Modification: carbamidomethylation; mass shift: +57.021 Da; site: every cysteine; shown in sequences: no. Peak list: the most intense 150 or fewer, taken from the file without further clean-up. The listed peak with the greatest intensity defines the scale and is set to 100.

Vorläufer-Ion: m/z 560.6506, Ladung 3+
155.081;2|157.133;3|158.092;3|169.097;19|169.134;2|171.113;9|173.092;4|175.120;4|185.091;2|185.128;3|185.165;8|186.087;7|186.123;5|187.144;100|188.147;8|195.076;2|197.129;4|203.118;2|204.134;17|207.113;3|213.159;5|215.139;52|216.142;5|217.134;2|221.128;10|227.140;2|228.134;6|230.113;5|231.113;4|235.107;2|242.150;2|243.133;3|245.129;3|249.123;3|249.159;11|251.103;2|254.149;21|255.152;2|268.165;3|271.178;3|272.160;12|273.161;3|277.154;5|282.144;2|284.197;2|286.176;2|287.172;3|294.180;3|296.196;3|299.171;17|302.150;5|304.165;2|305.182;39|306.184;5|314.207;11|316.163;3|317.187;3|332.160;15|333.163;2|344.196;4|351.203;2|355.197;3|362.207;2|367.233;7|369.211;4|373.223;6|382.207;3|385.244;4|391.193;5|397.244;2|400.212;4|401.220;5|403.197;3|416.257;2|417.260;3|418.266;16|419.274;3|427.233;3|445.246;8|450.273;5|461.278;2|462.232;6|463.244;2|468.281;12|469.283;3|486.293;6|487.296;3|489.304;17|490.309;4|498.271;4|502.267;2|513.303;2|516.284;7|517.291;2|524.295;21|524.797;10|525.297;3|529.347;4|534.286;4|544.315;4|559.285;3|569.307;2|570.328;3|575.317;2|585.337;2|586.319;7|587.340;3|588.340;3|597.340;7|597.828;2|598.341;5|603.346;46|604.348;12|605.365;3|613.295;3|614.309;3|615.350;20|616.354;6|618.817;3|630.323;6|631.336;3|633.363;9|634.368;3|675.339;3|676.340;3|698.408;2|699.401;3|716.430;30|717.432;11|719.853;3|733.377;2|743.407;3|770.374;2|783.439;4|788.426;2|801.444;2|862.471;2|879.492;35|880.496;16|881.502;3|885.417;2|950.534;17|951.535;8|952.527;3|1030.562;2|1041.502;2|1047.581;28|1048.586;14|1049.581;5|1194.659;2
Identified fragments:
- y2, 204.134
- y3, 305.182
- y4, 418.266
- y5, 489.304
- y6, 603.346
- y7, 716.430
- y8, 879.492
- y9, 950.534
- y10, 1047.581
- y10 2+, 524.295
- y11, 1194.659
- y11 2+, 597.828
- b2, 215.139
- b3, 314.207
- b4, 385.244
- b5, 486.293
- b6, 633.363
- b8, 801.444
- y2-H2O, 186.123
- y3-H2O, 287.172
- y6-H2O, 585.337
- y6-NH3, 586.319
- y7-NH3, 699.401
- y8-NH3, 862.471
- y10-NH3, 1030.562
- b2-H2O, 197.129
- b3-H2O, 296.196
- b4-H2O, 367.233
- b5-H2O, 468.281
- b6-H2O, 615.350
- b8-H2O, 783.439
- a2, 187.144
- a6, 605.365
- internal AT-H2O, 155.081
- internal AL-CO, 157.133
- internal NA-CO, 158.092
- internal PA, 169.097
- internal VA, 171.113
- internal AT, 173.092
- internal AL, 185.128
- internal LV-CO, 185.165
- internal NA, 186.087
- internal AY-CO, 207.113
- internal LV, 213.159
- internal FP-CO, 217.134
- internal TF-CO, 221.128
- internal LN, 228.134
- internal TF-H2O, 231.113
- internal AY, 235.107
- internal FP, 245.129
- internal TF, 249.123
- internal YL-CO, 249.159
- internal VAT-H2O, 254.149
- internal ALT-H2O, 268.165
- internal VAT, 272.160
- internal YL, 277.154
- internal LVA, 284.197
- internal ALT, 286.176
- internal LNA, 299.171
- internal FPA, 316.163
- internal PAY, 332.160
- internal PAYL, 445.246
- internal AYLN, 462.232
- internal PAYLN, 559.285
- internal PAYLNA, 630.323
- a2 isotope, 188.147
- b2 isotope, 216.142
- internal VAT-H2O isotope, 255.152
- internal VAT isotope, 273.161
- y3 isotope, 306.184
- internal PAY isotope, 333.163
- b5-H2O isotope, 469.283
- b5 isotope, 487.296
- y5 isotope, 490.309
- y10 2+ isotope, 524.797
- y10 2+ 2nd isotope, 525.297
- y6 isotope, 604.348
- b6-H2O isotope, 616.354
- b6 isotope, 634.368
- y7 isotope, 717.432
- y8 isotope, 880.496
- y8 2nd isotope, 881.502
- y9 isotope, 951.535
- y10 isotope, 1048.586
- y10 2nd isotope, 1049.581
Best hit: TLVATFPAYLNALTGK
Confidence: 99%
Calculated monoisotopic mass: 1678.9294 Da
Error: +0.3 ppm
Share of listed intensity explained: 81%
Cleavages seen: 13 of 15
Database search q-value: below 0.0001
Species: Ruegeria pomeroyi
Measured neutral mass: 1678.930 Da
Stretches of unproven order: T1-L2, G15-K16

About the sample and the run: The study covers Alteromonas macleodii and Ruegeria pomeroyi DSS-3. Sample details: strain: DSS-3; material: cells; medium: glucose + acetate. Proteolysis was carried out with trypsin. The measurements were made on Orbitrap Fusion.